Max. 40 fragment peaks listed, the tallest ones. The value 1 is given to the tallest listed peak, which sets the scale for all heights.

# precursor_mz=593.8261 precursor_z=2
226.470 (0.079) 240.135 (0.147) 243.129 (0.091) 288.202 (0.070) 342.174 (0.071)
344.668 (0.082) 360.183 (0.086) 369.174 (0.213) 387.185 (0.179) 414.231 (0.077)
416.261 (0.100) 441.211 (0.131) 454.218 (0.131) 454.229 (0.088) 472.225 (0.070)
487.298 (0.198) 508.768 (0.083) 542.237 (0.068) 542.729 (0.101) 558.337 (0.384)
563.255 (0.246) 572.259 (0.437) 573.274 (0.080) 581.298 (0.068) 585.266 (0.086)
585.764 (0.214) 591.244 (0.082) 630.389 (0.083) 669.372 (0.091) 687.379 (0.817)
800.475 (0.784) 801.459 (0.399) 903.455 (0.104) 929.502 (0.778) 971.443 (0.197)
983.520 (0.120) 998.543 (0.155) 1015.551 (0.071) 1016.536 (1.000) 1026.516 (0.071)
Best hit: (cam)-LSELEAALQR 85%
Modifications: carbamidomethylation on the N-terminus | Matched intensity: 48% | Source protein: Keratin, type II cytoskeletal 8 (KRT8, P05787) | Location: 353-362 | Taxon: Homo sapiens | Residues the ladder does not order: L8-R10
Interpreted peaks:
226.470 (0.079)(n/a) 240.135 (0.147)(b2-H2O) 243.129 (0.091)(n/a) 288.202 (0.070)(n/a) 342.174 (0.071)(n/a)
344.668 (0.082)(n/a) 360.183 (0.086)(n/a) 369.174 (0.213)(b3-H2O) 387.185 (0.179)(b3) 414.231 (0.077)(n/a)
416.261 (0.100)(y3) 441.211 (0.131)(n/a) 454.218 (0.131)(n/a) 454.229 (0.088)(n/a) 472.225 (0.070)(n/a)
487.298 (0.198)(y4) 508.768 (0.083)(y9(2+)) 542.237 (0.068)(n/a) 542.729 (0.101)(n/a) 558.337 (0.384)(y5)
563.255 (0.246)(n/a) 572.259 (0.437)(n/a) 573.274 (0.080)(n/a) 581.298 (0.068)(n/a) 585.266 (0.086)(n/a)
585.764 (0.214)(n/a) 591.244 (0.082)(n/a) 630.389 (0.083)(n/a) 669.372 (0.091)(y6-H2O) 687.379 (0.817)(y6)
800.475 (0.784)(n/a) 801.459 (0.399)(n/a) 903.455 (0.104)(n/a) 929.502 (0.778)(y8) 971.443 (0.197)(n/a)
983.520 (0.120)(n/a) 998.543 (0.155)(n/a) 1015.551 (0.071)(n/a) 1016.536 (1.000)(y9) 1026.516 (0.071)(n/a)

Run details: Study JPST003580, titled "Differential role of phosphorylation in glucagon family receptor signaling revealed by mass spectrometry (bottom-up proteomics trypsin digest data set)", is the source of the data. organism=Homo sapiens. Experimental condition: strain: FreeStyle 293-F; material: cells; treatment: biotinylated GCGR agonist; dose: 1 µM; time: 10 min. Proteolysis was carried out with trypsin.